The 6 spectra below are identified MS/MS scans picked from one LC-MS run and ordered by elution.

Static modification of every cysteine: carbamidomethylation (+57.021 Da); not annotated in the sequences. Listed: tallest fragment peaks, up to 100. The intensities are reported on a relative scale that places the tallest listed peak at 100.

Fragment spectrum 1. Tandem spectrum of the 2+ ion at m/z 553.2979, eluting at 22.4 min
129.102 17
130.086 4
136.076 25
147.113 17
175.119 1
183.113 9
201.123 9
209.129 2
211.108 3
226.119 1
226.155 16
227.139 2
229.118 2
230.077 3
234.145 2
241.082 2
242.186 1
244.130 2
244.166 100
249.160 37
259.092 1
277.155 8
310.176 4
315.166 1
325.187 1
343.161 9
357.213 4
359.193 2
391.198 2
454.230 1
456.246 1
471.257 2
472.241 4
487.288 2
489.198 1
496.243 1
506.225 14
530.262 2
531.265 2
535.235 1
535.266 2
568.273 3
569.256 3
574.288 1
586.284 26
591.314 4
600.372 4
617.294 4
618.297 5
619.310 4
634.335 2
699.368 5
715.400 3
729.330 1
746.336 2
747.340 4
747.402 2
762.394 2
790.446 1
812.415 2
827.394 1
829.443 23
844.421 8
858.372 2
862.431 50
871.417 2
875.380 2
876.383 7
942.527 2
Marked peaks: {"244.166": "y2", "862.431": "b7", "249.160": "a2", "136.076": "Y immonium", "829.443": "y7", "129.102": "y1-H2O", "147.113": "y1", "226.155": "y2-H2O", "506.225": "b4", "343.161": "int. IND", "201.123": "int. DL-CO", "277.155": "b2", "844.421": "b7-H2O", "472.241": "int. DLKD", "130.086": "y1-NH3", "619.310": "b5", "357.213": "int. DLK", "600.372": "y5", "591.314": "a5", "230.077": "int. ND", "715.400": "y6", "391.198": "b3", "359.193": "y3", "487.288": "y4", "942.527": "y8", "812.415": "y7-NH3", "227.139": "y2-NH3", "244.130": "int. KD", "471.257": "int. NDLK", "229.118": "int. DL", "747.402": "b6", "242.186": "int. LK", "489.198": "b4-NH3", "456.246": "int. INDL"}
Top hit: YINDLKDPK
Posterior probability: 99%
Next best: nothing close
Formula: C50H80N12O16
Matched intensity: 78%
Backbone bonds with an ion: 8 of 8
Organism: Sulfurospirillum multivorans
Residues the ladder does not order: none

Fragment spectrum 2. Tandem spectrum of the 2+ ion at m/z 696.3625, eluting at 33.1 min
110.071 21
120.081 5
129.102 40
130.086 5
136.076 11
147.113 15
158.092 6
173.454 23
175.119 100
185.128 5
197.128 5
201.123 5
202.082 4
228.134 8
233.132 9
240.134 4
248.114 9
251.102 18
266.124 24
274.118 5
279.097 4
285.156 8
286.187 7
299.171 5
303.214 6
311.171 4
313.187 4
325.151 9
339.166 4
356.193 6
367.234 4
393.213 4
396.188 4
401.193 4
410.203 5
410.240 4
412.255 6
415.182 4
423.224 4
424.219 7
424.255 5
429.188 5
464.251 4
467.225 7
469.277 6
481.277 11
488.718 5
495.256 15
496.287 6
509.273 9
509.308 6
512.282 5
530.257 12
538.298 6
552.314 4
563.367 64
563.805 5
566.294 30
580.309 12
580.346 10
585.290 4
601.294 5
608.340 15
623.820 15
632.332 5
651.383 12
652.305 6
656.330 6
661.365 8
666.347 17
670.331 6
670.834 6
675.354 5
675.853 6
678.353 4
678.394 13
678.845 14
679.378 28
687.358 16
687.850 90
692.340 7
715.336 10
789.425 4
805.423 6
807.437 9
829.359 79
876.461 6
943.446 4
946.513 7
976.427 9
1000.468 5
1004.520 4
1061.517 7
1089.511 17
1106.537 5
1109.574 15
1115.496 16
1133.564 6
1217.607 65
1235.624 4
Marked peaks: {"175.119": "y1", "687.850": "precursor-NH3++", "829.359": "b7", "1217.607": "b10", "563.367": "y4", "266.124": "b3", "110.071": "H immonium", "1089.511": "b9", "687.358": "precursor-H2O++", "623.820": "y9-NH3++", "1109.574": "y8-NH3", "678.394": "y5", "136.076": "Y immonium", "248.114": "b3-H2O", "976.427": "b8", "807.437": "y6", "661.365": "y5-NH3", "1061.517": "a9", "286.187": "y2-NH3", "946.513": "y7-NH3", "158.092": "y1-NH3", "303.214": "y2", "120.081": "F immonium", "632.332": "y9++", "429.188": "b4", "563.805": "y8++", "488.718": "b8++", "789.425": "y6-H2O", "585.290": "b5", "415.182": "b7++", "401.193": "a4"}
Top hit: GAHYREDFLKR
Posterior probability: 99%
Next best: nothing close
Formula: C62H94N20O17
Matched intensity: 52%
Backbone bonds with an ion: 9 of 10
Organism: Sulfurospirillum multivorans
Residues the ladder does not order: G1-A2

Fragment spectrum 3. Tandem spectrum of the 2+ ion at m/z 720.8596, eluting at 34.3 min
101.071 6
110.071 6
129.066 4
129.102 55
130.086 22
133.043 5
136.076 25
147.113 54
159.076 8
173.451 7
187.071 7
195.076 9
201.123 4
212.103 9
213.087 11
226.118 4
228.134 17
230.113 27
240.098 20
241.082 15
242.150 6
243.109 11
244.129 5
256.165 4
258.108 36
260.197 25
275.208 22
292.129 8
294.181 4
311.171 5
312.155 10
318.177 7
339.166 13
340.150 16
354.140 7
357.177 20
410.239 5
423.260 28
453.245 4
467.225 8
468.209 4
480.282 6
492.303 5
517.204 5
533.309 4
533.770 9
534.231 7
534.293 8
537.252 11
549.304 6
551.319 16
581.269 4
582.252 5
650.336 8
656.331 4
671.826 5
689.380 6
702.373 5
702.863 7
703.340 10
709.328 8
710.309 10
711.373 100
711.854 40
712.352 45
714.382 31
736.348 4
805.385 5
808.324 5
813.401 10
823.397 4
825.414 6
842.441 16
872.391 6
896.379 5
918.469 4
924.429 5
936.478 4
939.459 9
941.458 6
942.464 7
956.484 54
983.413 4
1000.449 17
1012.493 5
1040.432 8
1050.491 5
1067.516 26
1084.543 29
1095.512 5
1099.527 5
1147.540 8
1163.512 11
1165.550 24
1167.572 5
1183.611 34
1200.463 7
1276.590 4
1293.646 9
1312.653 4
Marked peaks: {"129.102": "y1-H2O", "956.484": "y7", "147.113": "y1", "712.352": "precursor-NH3++", "711.854": "precursor-H2O++", "258.108": "b2", "1183.611": "y9", "714.382": "y5", "1084.543": "y8", "423.260": "y3", "230.113": "a2", "1067.516": "y8-NH3", "260.197": "y2", "136.076": "Y immonium", "130.086": "y1-NH3", "240.098": "b2-H2O", "357.177": "b3", "1000.449": "b8-H2O", "228.134": "int. VQ", "551.319": "y4", "842.441": "y6", "340.150": "b3-NH3", "241.082": "b2-NH3", "339.166": "b3-H2O", "1163.512": "b9-H2O", "243.109": "int. QN", "710.309": "b6-NH3", "939.459": "y7-NH3", "709.328": "b6-H2O", "467.225": "b4-H2O", "292.129": "int. QY", "534.293": "y4-NH3", "534.231": "int. QNQY", "825.414": "y6-NH3", "872.391": "b7-H2O", "101.071": "a1", "582.252": "b5-NH3", "468.209": "b4-NH3", "1312.653": "y10", "1276.590": "b10-H2O", "533.309": "y4-H2O", "581.269": "b5-H2O"}
Top hit: QEVQNQYQYLK
Posterior probability: 99%
Next best: nothing close
Formula: C64H97N17O21
Matched intensity: 62%
Backbone bonds with an ion: 10 of 10
Organism: Sulfurospirillum multivorans
Residues the ladder does not order: none

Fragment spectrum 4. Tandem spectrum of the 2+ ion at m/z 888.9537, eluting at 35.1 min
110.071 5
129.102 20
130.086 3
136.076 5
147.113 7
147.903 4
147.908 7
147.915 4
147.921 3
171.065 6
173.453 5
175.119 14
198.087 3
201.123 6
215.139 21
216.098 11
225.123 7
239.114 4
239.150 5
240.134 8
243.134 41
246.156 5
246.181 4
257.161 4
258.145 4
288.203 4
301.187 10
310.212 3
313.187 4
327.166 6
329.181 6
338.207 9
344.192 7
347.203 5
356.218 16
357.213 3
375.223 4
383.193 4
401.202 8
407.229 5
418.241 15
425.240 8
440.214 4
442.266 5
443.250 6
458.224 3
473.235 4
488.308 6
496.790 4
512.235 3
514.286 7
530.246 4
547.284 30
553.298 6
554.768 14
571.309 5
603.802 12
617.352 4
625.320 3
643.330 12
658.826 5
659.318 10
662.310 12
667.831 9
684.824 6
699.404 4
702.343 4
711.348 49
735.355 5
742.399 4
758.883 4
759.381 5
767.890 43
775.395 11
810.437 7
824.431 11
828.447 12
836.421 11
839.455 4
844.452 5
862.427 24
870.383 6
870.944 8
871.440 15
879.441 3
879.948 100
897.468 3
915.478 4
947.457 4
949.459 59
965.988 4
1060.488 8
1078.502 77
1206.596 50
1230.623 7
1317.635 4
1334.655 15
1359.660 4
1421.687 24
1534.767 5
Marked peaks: {"879.948": "precursor-H2O++", "1078.502": "y10", "949.459": "y9", "1206.596": "y11", "711.348": "y13++", "767.890": "y14++", "243.134": "b2", "547.284": "y5", "1421.687": "y13", "862.427": "y8", "215.139": "a2", "356.218": "b3", "1334.655": "y12", "418.241": "y4", "175.119": "y1", "603.802": "y11++", "662.310": "y6", "828.447": "b7", "824.431": "y15++", "216.098": "int. SQ", "775.395": "y7", "659.318": "y12-NH3++", "667.831": "y12++", "338.207": "b3-H2O", "240.134": "int. KE-H2O", "425.240": "b4-H2O", "1060.488": "y10-H2O", "810.437": "b7-H2O", "1230.623": "b11", "344.192": "int. SQK", "225.123": "b2-H2O", "201.123": "int. LS", "553.298": "b5-H2O", "443.250": "b4", "329.181": "int. LSQ", "658.826": "y12-H2O++", "347.203": "y3", "759.381": "y14-NH3++", "246.156": "y2", "1534.767": "y14", "442.266": "int. LLSQ", "571.309": "b5", "1359.660": "b12", "915.478": "b8", "758.883": "y14-H2O++", "257.161": "int. QK", "1317.635": "y12-NH3", "473.235": "int. SQKE", "258.145": "int. KE", "699.404": "b6", "702.343": "y13-H2O++", "198.087": "int. SQ-H2O", "897.468": "b8-H2O"}
Top hit: ELLSQKESSLDEATAR
Posterior probability: 99%
Next best: nothing close
Formula: C73H125N21O30
Matched intensity: 75%
Backbone bonds with an ion: 15 of 15
Organism: Sulfurospirillum multivorans
Residues the ladder does not order: none

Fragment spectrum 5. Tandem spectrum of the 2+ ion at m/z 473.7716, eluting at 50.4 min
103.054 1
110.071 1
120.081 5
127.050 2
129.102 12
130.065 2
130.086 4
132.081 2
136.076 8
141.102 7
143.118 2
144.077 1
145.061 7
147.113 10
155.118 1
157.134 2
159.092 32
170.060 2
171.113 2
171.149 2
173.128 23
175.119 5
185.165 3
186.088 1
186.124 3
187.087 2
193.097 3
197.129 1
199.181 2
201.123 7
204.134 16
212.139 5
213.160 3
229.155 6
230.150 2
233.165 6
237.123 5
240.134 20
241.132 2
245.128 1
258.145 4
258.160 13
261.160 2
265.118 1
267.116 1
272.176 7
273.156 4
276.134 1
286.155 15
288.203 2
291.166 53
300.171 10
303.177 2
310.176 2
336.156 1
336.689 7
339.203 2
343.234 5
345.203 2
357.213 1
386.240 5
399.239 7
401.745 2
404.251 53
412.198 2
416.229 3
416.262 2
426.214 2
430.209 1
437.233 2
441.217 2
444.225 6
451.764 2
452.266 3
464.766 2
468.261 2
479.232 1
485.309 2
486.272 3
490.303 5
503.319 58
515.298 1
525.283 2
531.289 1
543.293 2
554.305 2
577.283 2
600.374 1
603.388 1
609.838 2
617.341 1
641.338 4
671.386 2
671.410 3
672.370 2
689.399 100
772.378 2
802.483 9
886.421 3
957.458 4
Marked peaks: {"689.399": "y6", "503.319": "y5", "291.166": "y3", "404.251": "y4", "159.092": "W immonium", "240.134": "b3-H2O", "204.134": "y2", "286.155": "int. WV", "258.160": "int. WV-CO", "129.102": "y1-H2O", "300.171": "int. IW", "147.113": "y1", "802.483": "y7", "399.239": "int. IWV", "145.061": "b2", "336.689": "y6-NH3++", "272.176": "int. IW-CO", "444.225": "b4", "386.240": "y4-H2O", "130.086": "y1-NH3", "258.145": "b3", "273.156": "y3-H2O", "186.124": "y2-H2O", "486.272": "int. SIWV", "185.165": "int. VL-CO", "213.160": "int. VL", "416.229": "a4", "543.293": "b5", "127.050": "b2-H2O", "525.283": "b5-H2O", "230.150": "a3", "345.203": "y6++", "401.745": "y7++", "672.370": "y6-NH3", "464.766": "precursor-H2O++", "426.214": "b4-H2O", "485.309": "y5-H2O", "671.386": "y6-H2O", "357.213": "int. VLSG", "515.298": "a5"}
Top hit: GSIWVLSGK
Posterior probability: 99%
Next best: nothing close
Formula: C44H71N11O12
Matched intensity: 74%
Backbone bonds with an ion: 7 of 8
Organism: Sulfurospirillum multivorans
Residues the ladder does not order: G1-S2
Probably co-isolated: SIFLANMSHEIR/3 at m/z 473.25, with y1 175.119, b2 201.123, y2 288.203, y4 554.305, y5 641.338, y6 772.378, y7 886.421, y8 957.458

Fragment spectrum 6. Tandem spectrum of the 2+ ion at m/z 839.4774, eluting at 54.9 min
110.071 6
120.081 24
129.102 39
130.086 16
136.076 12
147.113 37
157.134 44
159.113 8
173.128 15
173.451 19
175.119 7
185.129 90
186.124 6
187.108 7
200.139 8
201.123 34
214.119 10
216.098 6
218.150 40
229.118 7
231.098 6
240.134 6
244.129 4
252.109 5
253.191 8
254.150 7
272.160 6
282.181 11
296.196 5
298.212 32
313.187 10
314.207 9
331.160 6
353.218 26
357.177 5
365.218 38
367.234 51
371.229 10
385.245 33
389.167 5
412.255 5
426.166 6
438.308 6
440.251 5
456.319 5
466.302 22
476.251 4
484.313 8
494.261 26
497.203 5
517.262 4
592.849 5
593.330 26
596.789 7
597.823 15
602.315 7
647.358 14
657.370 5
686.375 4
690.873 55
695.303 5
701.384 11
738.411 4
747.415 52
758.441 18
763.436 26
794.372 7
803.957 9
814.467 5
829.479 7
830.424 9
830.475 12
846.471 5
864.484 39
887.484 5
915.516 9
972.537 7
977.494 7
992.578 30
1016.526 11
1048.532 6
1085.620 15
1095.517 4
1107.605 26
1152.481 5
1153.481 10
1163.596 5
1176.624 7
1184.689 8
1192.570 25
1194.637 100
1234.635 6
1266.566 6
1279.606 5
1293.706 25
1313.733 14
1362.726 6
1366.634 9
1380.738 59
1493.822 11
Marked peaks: {"1194.637": "y11", "185.129": "b2", "1380.738": "y13", "690.873": "y13++", "747.415": "y14++", "367.234": "b4-H2O", "157.134": "a2", "218.150": "y2", "129.102": "y1-H2O", "864.484": "y8", "365.218": "y3", "147.113": "y1", "201.123": "y2-NH3", "385.245": "b4", "298.212": "b3", "992.578": "y9", "494.261": "y4", "593.330": "y5", "763.436": "y7", "1107.605": "y10", "1293.706": "y12", "120.081": "F immonium", "466.302": "b5-H2O", "130.086": "y1-NH3", "1085.620": "b11", "597.823": "y11++", "647.358": "y12++", "1313.733": "b13", "830.475": "precursor-H2O++", "1493.822": "y14", "371.229": "int. TGIV", "803.957": "y15++", "915.516": "b9", "1184.689": "b12", "200.139": "y2-H2O", "159.113": "int. SV-CO", "484.313": "b5", "972.537": "b10", "254.150": "int. TGI-H2O", "229.118": "int. VE", "1176.624": "y11-H2O", "187.108": "int. SV", "1362.726": "y13-H2O", "331.160": "int. SDK", "272.160": "int. TGI", "389.167": "int. SVSD", "456.319": "a5", "846.471": "y8-H2O", "657.370": "b13++", "592.849": "b12++", "814.467": "b8", "476.251": "y4-H2O", "686.375": "b7", "738.411": "y14-H2O++", "244.129": "int. DK"}
Top hit: ALISVSDKTGIVEFAK
Posterior probability: 99%
Next best: nothing close
Formula: C76H128N18O24
Matched intensity: 76%
Backbone bonds with an ion: 15 of 15
Organism: Sulfurospirillum multivorans
Residues the ladder does not order: none
Probably co-isolated: SIISSPGMIVCSDVSK/2 at m/z 840.42, with b3 314.207, y6 695.303, y7 794.372, y10 1095.517, y11 1192.570, y12 1279.606, y13 1366.634

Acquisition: Species listed for the study: Sulfurospirillum multivorans and Sulfurospirillum cavolei NBRC 109482. Proteomics of Sulfurospirillum multivorans and Sulfurospirillum cavolei to study fermentative hydrogen production. Cells were grown on pyruvate alone (fermentation) or pyruvate with fumarate as electron acceptor (respiration), and their proteomes were compared to identify the hydrogenase and enzymes involved in fermentation. Sample conditions: material: cells; extract: crude extract, short SDS gel cleanup. Cleavage enzyme: trypsin. Measured on Orbitrap Fusion (HCD).